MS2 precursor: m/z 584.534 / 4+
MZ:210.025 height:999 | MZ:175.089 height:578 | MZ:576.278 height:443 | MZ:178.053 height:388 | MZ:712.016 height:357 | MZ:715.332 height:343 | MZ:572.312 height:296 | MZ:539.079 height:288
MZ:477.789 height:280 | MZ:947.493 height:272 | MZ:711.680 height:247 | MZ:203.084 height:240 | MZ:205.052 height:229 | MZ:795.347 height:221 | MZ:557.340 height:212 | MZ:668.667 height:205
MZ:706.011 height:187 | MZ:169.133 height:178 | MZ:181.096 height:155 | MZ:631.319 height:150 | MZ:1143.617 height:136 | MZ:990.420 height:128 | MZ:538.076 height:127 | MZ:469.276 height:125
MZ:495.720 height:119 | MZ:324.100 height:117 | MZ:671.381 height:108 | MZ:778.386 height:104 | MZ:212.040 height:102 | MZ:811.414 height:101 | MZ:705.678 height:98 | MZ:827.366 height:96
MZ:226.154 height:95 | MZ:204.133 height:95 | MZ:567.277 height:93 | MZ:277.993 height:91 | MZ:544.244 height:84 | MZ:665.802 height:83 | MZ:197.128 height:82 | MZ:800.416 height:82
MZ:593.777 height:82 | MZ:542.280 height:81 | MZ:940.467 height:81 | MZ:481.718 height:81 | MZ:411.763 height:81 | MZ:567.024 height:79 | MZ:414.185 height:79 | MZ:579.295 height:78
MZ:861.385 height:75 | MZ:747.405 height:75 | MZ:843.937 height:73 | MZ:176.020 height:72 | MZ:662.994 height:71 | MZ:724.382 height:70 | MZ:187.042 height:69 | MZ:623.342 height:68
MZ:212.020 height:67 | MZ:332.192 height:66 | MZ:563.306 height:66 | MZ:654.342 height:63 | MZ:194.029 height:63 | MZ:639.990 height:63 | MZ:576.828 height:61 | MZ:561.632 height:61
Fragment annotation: y2 +GK 204.133, y3 +Q 332.192, y5 +PK 557.340, y6 +N 671.381, y7 +E 800.416, y8 +F 947.493, y10 +PV 1143.617, y10²⁺ 572.312, y14²⁺ 843.937, y17³⁺ +STE 668.667, y18³⁺ +E 711.680, b2 +AM 203.084, y10-H2O²⁺ 563.306, a2 175.089, y18³⁺ M+1 712.016
Proposed peptide: AMESTESRHYPVFENPKQGK (99%)
Modified residues: none
Molecular formula: C101H155N29O33S
Theoretical neutral mass: 2334.1063 Da
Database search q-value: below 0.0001
From protein: Double-stranded RNA-specific adenosine deaminase (ADAR, P55265)
Location: 980-999

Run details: Organisms in this study: Homo sapiens and Mus musculus. Digestion protease: trypsin. Data were collected on Q Exactive.